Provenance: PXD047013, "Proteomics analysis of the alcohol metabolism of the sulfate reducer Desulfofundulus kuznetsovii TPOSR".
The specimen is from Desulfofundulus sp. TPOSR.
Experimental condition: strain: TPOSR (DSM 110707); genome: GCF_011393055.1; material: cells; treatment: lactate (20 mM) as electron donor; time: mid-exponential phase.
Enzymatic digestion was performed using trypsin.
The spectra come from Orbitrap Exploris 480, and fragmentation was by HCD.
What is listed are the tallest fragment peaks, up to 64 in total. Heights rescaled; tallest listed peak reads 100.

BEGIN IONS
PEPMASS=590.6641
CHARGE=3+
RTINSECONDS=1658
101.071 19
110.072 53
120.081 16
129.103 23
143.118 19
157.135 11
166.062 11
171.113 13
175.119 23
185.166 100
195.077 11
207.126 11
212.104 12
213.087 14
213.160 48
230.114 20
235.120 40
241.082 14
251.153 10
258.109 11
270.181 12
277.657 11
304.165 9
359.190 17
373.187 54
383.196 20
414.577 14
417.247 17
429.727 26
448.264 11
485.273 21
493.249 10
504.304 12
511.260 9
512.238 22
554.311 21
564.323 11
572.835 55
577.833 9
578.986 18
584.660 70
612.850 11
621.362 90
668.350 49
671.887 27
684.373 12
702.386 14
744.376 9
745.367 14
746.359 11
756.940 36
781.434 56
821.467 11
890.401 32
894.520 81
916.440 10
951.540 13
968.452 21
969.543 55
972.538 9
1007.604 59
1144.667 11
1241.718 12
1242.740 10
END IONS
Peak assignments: 101.071 a1+ | 110.072 imm. H | 143.118 GL-CO internal | 171.113 GL internal | 175.119 y1+ | 207.126 PH-CO internal | 230.114 a2+ | 235.120 PH internal | 241.082 b2-NH3+ | 251.153 HL internal | 258.109 b2+ | 277.657 y4++ | 304.165 y2+ | 373.187 b7-H2O++ | 417.247 y3+ | 429.727 b8-H2O++ | 504.304 y8++ | 512.238 b5-NH3+ | 554.311 y4+ | 564.323 y9-NH3++ | 572.835 y9++ | 584.660 parent-H2O+++ | 612.850 y10-NH3++ | 621.362 y10++ | 668.350 y5+ | 671.887 y11++ | 745.367 b7-H2O+ | 756.940 y13++ | 781.434 y6+ | 821.467 y14++ | 894.520 y7+ | 1007.604 y8+ | 1144.667 y9+ | 1241.718 y10+
Likeliest peptide: QEGLTPHLLLNHLER [99%]
Molecular formula: C78H128N24O23
Error: +6.8 ppm
Intensity explained: 63%
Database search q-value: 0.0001
From protein: TatD DNase family protein (SAMN02745219_02732, A0A1M6JY04)
Observed mass: 1768.970 Da